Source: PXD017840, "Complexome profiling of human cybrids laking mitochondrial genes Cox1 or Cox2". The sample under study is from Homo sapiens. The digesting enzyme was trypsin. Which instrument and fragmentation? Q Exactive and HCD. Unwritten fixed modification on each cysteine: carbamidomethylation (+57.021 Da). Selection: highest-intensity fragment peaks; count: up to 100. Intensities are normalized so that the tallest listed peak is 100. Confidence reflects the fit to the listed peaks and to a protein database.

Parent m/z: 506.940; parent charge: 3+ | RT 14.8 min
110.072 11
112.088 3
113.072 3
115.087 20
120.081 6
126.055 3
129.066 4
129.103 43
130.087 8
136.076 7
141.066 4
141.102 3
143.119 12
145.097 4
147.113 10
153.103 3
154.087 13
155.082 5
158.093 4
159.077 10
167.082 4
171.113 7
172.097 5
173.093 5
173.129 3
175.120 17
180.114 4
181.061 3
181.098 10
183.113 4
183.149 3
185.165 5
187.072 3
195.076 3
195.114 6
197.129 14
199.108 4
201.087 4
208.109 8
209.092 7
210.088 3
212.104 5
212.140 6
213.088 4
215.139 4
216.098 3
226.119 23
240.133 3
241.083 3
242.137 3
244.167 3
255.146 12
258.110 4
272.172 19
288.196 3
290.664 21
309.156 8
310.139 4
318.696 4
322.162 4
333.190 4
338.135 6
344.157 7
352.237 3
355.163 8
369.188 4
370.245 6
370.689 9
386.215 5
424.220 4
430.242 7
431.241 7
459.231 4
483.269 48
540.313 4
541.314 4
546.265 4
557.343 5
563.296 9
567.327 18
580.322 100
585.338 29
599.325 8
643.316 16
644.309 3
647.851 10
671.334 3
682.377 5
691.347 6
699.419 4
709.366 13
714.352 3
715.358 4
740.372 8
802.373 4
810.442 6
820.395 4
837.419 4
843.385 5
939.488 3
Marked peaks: {"175.120": "y1 +R", "272.172": "y2 +P", "386.215": "y3 +N", "483.269": "y4 +P", "242.137": "y4(2+)", "580.322": "y5 +P", "290.664": "y5(2+)", "709.366": "y6 +E", "837.419": "y7 +Q", "370.245": "b3 +KLQ", "585.338": "b6 +GGT", "810.442": "b8 +PQ", "939.488": "b9 +E", "158.093": "y1-NH3", "255.146": "y2-NH3", "369.188": "y3-NH3", "563.296": "y5-NH3", "691.347": "y6-H2O", "820.395": "y7-NH3", "459.231": "y8-NH3(2+)", "352.237": "b3-H2O", "567.327": "b6-H2O", "333.190": "b7-NH3(2+)", "557.343": "a6", "141.066": "GT-H2O internal", "159.077": "GT internal", "171.113": "TP-CO internal", "181.098": "TP-H2O internal", "195.114": "PP internal", "199.108": "TP internal", "212.104": "PN internal", "216.098": "GGT internal", "226.119": "PQ internal", "258.110": "QE internal", "309.156": "PPN internal", "344.157": "QGGT internal", "355.163": "PQE internal", "112.088": "imm. R-NH3"}
Candidates: {"KLQGGTPQEPPNPR": "firm, 99%"}
Molecular formula: C65H107N21O21
Theoretical neutral mass: 1517.7950 Da
Intensity explained: 54%
Cleavages seen: 9 of 13
Protein match: Kinesin light chain 2 (KLC2, Q9H0B6)
Stretches of unproven order: K1-Q3, G4-T6